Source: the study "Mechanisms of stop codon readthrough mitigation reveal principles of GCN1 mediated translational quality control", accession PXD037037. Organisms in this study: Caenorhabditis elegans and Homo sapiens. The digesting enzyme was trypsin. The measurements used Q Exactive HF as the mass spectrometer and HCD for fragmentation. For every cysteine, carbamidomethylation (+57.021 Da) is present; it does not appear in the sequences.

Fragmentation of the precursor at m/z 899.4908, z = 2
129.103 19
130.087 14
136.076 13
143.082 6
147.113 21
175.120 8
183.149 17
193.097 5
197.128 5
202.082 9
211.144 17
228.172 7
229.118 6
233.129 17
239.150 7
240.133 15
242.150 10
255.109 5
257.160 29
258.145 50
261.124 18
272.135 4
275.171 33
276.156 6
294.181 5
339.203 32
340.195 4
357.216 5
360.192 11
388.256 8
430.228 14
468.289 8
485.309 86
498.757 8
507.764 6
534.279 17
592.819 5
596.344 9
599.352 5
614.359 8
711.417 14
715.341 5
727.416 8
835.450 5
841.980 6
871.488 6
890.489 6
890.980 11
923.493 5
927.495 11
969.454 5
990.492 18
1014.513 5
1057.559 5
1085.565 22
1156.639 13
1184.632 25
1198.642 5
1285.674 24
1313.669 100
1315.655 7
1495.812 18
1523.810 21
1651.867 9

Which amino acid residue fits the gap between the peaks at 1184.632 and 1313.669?
The residue mass of glutamate (E) is 129.043, which matches the gap of 129.037.

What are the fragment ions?
147.113 [y1+ +K], 275.171 [y2+ +Q], 388.256 [y3+ +L], 485.309 [y4+ +P], 614.359 [y5+ +E], 871.488 [y8+ +SAV], 841.980 [y15++], 272.135 [b2+ +DR], 599.352 [b5+ +ITL], 727.416 [b6+ +Q], 927.495 [b8+ +AE], 1014.513 [b9+ +S], 507.764 [b9++], 1085.565 [b10+ +A], 1184.632 [b11+ +V], 592.819 [b11++], 1313.669 [b12+ +E], 1523.810 [b14+ +PL], 1651.867 [b15+ +Q], 129.103 [y1-H2O+], 130.087 [y1-NH3+], 257.160 [y2-H2O+], 258.145 [y2-NH3+], 468.289 [y4-NH3+], 596.344 [y5-H2O+], 255.109 [b2-NH3+], 498.757 [b9-H2O++], 534.279 [b10-H2O++], 1057.559 [a10+], 1156.639 [a11+], 1285.674 [a12+], 1495.812 [a14+], 890.489 [precursor-H2O++], 890.980 [precursor-NH3++], 183.149 [internal PL-CO], 211.144 [internal PL], 229.118 [internal VE], 242.150 [internal LQ], 339.203 [internal PLQ]

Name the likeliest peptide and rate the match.
DRITLQAESAVEPLQK
Reliability: 99%

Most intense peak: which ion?
Assignment for m/z 1313.669: b12+, i.e. the first 12 residues (DRITLQAESAVE), charge 1+.

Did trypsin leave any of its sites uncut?
Uncut after R2; total 1.

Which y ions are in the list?
y1, y2, y3, y4, y5, y8 and y15.